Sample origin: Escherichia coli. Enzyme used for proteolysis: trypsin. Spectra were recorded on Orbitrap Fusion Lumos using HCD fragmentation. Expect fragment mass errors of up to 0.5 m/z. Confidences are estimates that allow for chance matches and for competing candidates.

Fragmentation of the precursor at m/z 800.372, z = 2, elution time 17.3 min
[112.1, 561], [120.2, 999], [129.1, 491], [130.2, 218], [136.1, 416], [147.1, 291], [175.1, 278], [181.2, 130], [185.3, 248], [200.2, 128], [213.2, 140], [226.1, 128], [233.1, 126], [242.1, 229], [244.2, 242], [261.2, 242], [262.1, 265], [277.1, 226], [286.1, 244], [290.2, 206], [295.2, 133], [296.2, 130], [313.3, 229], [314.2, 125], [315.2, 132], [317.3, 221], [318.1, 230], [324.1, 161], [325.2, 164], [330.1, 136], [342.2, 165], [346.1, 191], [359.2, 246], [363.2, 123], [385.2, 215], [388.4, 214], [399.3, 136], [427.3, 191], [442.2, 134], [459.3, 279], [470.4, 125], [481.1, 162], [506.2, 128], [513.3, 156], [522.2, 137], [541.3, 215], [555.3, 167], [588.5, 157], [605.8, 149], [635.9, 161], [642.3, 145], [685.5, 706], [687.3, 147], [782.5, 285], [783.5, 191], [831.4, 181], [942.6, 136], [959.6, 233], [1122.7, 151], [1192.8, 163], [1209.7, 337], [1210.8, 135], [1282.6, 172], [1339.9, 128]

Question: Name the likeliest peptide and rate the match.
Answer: GGFESYQERVEGNK - high, 99%

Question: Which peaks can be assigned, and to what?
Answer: Imm-F 120.2 | y1-H2O 129.1 | Imm-Y 136.1 | y10 1209.7 | y1 147.1 | b3 262.1 | y2-NH3 or b3-H2O 244.2 | y2 261.2 | y8 959.6 | y3 318.1 | y7 831.4 | b11 1282.6 | y10 isotope 1210.8 | a4 363.2